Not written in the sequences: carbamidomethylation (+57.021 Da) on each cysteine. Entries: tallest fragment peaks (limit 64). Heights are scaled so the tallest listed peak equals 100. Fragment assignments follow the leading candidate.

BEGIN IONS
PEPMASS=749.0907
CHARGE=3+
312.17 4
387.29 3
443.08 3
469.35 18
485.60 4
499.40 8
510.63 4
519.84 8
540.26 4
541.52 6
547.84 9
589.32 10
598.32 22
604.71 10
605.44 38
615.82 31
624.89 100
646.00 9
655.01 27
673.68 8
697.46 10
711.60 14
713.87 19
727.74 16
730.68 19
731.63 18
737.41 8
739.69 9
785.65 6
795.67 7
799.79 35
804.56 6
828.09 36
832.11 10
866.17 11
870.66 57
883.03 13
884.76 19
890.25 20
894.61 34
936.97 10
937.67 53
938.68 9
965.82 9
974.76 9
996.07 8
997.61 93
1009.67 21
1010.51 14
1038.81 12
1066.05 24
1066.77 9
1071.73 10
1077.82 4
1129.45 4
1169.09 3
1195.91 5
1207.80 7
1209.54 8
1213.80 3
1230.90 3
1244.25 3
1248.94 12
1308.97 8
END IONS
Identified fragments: 727.74 y6 | 937.67 y8 | 1038.81 y9 | 1248.94 y11 | 624.89 y11++ | 884.76 b8 | 443.08 b8++ | 997.61 b9 | 499.40 b9++ | 547.84 b10++ | 1207.80 b11 | 604.71 b11++ | 1308.97 b12 | 655.01 b12++ | 974.76 b18++ | 1230.90 y11-H2O | 1077.82 b10-NH3 | 965.82 b18-H2O++ | 938.68 y8 isotope
Best candidate: VINHYGSLIPLTPLDNSLLR[Label:13C(6)15N(4)] [90%]
Formula: C96[13C]6H167N23[15N]4O29; Calculated mass: 2244.2506 Da; Error: -0.1 ppm; Matched intensity: 40%; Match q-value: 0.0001; From protein: Uncharacterized protein (NWMN_0925, A0A0H3K807); Protein positions: 327-346; Protein's organism: Staphylococcus aureus; Neutral mass: 2244.250 Da; Residues the ladder does not order: V1-L8, P13-L14, D15-L18, L19-R20

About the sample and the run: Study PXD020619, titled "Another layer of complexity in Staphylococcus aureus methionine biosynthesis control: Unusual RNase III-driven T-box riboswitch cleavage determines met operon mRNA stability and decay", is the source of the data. Organism of origin: Staphylococcus aureus subsp. aureus str. Newman. Sample conditions: strain: Newman; material: cells; medium: chemically defined medium without methionine; treatment: methionine addition after methionine deprivation; dose: 10 mM methionine. enzyme=trypsin. Fragment m/z values are accurate only to about 0.5.